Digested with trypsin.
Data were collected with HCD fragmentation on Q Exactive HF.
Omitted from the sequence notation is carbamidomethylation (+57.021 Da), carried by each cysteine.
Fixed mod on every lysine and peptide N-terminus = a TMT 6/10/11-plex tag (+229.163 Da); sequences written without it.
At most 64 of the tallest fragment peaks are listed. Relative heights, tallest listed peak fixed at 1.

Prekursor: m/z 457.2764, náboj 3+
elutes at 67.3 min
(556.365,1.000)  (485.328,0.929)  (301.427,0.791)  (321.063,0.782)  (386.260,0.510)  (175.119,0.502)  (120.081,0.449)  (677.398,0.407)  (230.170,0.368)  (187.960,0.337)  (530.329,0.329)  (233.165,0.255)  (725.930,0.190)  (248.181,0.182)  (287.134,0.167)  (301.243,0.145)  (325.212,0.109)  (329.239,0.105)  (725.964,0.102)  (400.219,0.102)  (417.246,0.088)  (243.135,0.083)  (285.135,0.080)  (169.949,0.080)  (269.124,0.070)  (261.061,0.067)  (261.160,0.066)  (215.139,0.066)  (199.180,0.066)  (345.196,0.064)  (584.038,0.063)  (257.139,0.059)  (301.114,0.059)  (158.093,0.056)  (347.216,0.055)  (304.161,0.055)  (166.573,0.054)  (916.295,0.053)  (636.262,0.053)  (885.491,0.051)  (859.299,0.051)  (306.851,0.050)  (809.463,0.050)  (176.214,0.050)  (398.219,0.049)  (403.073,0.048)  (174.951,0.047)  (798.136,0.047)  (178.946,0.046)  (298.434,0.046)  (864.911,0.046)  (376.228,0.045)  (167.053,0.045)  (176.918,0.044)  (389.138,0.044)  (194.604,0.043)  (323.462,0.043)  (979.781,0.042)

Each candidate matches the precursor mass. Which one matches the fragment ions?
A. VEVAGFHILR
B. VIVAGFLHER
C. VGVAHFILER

Choice C, VGVAHFILER. Count of matched b and y ions: 2 for A, 3 for B and 11 for C.

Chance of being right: 0.99
Interpreted peaks:
- 556.365: b4
- 485.328: b3
- 386.260: b2
- 175.119: y1
- 120.081: immonium F
- 677.398: y5
- 230.170: cleaved tag
- 530.329: y4
- 233.165: int FI-CO
- 287.134: y2-NH3
- 301.243: a1
- 329.239: b1
- 400.219: y3-NH3
- 417.246: y3
- 243.135: int LE
- 285.135: int HF
- 261.160: int FI
- 215.139: int LE-CO
- 257.139: int HF-CO
- 158.093: y1-NH3
- 347.216: b5++
- 304.161: y2
- 885.491: y7
- 398.219: int HFI